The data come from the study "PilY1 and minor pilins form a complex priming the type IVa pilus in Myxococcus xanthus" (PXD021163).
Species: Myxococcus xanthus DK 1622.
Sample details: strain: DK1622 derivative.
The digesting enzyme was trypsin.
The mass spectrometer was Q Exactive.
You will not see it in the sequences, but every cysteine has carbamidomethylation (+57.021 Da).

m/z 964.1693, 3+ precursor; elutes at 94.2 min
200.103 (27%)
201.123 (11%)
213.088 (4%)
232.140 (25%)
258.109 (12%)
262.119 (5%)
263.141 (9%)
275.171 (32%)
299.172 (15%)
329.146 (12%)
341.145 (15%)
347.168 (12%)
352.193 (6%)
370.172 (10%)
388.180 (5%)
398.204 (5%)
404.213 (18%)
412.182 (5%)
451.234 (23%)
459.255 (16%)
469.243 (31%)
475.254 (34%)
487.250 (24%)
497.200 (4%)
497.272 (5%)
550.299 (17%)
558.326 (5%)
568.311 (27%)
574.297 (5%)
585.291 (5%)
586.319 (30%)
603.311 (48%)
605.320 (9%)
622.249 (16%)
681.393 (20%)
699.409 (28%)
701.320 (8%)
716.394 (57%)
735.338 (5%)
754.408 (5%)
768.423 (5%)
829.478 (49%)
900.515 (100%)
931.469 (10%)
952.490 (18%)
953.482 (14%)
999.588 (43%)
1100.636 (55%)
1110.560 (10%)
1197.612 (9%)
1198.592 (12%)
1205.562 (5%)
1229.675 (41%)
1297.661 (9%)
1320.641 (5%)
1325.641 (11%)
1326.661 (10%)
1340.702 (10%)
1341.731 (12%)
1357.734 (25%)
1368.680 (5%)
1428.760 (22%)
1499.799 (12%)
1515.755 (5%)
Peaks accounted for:
* 275.171 = y3 +GAK
* 404.213 = y4 +E
* 475.254 = y5 +A
* 603.311 = y6 +Q
* 716.394 = y7 +L
* 829.478 = y8 +L
* 900.515 = y9 +A
* 999.588 = y10 +V
* 1100.636 = y11 +T
* 1229.675 = y12 +E
* 1357.734 = y13 +Q
* 1428.760 = y14 +A
* 1499.799 = y15 +A
* 200.103 = b3 +AGA
* 388.180 = b5 +ST
* 487.250 = b6 +V
* 586.319 = b7 +V
* 699.409 = b8 +I
* 1320.641 = b14
* 201.123 = y2-NH3
* 1340.702 = y13-NH3
* 370.172 = b5-H2O
* 469.243 = b6-H2O
* 568.311 = b7-H2O
* 681.393 = b8-H2O
* 768.423 = b9-H2O
* 1515.755 = b17-H2O
* 459.255 = a6
* 558.326 = a7
* 258.109 = int. QE
* 329.146 = int. AQE
Matches:
1. AGASTVVISYAGNEAAAQETVALLQAEGAK [99%]
Modifications: none
Formula: C124H204N34O45
Calculated mass: 2889.4720 Da
Error: +4.9 ppm
Bond coverage: 19 of 29
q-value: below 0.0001
From protein: 3-oxoacyl-[acyl-carrier-protein] reductase (fabG, Q1D341)
Organism: Myxococcus xanthus
Precursor neutral mass: 2889.486 Da